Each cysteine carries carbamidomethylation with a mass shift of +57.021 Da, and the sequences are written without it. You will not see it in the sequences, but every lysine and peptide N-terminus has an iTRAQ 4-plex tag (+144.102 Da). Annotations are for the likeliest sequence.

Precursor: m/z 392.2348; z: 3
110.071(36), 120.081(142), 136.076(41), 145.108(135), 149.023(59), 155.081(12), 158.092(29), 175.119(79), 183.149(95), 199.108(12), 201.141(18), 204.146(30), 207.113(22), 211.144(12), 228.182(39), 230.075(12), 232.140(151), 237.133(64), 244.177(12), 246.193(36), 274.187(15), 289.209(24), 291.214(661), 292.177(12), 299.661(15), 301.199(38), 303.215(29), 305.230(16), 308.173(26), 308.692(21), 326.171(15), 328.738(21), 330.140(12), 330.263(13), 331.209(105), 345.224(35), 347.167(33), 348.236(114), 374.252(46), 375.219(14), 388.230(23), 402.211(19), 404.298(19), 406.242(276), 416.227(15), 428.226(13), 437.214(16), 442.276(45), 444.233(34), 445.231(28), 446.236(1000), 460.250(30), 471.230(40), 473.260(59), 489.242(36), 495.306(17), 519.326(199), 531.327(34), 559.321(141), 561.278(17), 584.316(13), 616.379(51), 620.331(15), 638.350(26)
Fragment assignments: {"291.214": "y1", "406.242": "y2", "519.326": "y3", "616.379": "y4", "308.692": "y4++", "446.236": "b3", "559.321": "b4", "274.187": "y1-NH3", "388.230": "y2-H2O", "428.226": "b3-H2O", "531.327": "a4", "183.149": "int. LP-CO", "211.144": "int. LP", "326.171": "int. PLD", "145.108": "whole tag"}
Top candidate: TAELPLDK (confidence 0.95)
Chemical formula: C47[13C]6H91N11[15N]2O16; Theoretical neutral mass: 1173.6849 Da; Mass error: -2.0 ppm; Backbone bonds with an ion: 5 of 7; Species: Mus musculus; Precursor neutral mass: 1173.683 Da; Stretches of unproven order: T1-E3

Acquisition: Species sampled: Mus musculus. The peptides come from proteins digested with trypsin. The instrument used was Q Exactive.